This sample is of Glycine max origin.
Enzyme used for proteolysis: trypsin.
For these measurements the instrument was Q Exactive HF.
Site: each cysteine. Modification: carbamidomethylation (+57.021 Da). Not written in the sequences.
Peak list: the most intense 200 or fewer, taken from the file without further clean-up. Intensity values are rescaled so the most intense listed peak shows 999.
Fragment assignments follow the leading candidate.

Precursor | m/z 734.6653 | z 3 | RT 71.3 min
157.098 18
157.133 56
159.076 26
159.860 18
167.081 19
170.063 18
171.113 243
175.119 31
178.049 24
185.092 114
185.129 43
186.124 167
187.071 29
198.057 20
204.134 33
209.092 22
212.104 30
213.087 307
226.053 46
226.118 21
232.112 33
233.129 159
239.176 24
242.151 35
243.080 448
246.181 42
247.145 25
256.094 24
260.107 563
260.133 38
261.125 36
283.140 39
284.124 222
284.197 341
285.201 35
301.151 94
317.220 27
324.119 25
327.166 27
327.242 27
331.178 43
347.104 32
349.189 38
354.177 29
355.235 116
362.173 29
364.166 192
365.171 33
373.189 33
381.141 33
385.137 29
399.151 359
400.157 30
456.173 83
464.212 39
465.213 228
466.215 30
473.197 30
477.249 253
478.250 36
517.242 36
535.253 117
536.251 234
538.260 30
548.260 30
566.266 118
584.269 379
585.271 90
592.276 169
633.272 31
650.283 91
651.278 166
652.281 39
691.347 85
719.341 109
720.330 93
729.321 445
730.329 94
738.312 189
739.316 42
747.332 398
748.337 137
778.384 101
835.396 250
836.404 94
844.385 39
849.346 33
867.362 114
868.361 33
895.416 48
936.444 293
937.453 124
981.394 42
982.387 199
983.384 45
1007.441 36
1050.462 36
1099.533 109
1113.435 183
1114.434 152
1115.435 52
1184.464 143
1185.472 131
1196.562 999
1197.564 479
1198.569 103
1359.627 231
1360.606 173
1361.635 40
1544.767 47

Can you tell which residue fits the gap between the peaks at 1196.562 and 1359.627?
Here the gap is 163.065, a match for tyrosine (Y) with its residue mass of 163.063.

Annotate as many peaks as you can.
232.11 [a2+], 243.08 [b2-NH3+], 246.18 [y2+], 260.11 [b2+], 284.12 [internal-PDA], 301.15 [internal-DGK], 317.22 [y3+], 347.10 [internal-DCA], 349.19 [internal-GKY], 362.17 [internal-PYT], 399.15 [internal-PDAD], 400.16 [internal-PDAD isotope], 456.17 [internal-PDADG], 464.21 [internal-DGKY], 477.25 [y4+], 478.25 [y4+ isotope], 584.27 [internal-PDADGK], 585.27 [internal-PDADGK isotope], 592.28 [y5+], 691.35 [y6+], 747.33 [b14-H2O++], 778.38 [y7+], 835.40 [y8+], 836.40 [y8+ isotope], 936.44 [y9+], 937.45 [y9+ isotope], 1196.56 [y11+], 1197.56 [y11+ isotope], 1198.57 [y11+ 2nd isotope], 1359.63 [y12+], 1544.77 [y14+]

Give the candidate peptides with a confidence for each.
MQPDADGKYPYTGSVDCAVK (very high, 99%)

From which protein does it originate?
Mitochondrial dicarboxylate/tricarboxylate transporter DTC (LOC100789017, A0A368UI56), residues 238 to 257; number of other genes with the same peptide: 2.

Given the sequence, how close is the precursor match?
By calculation the m/z is 734.6662, which means an error of -1.3 ppm.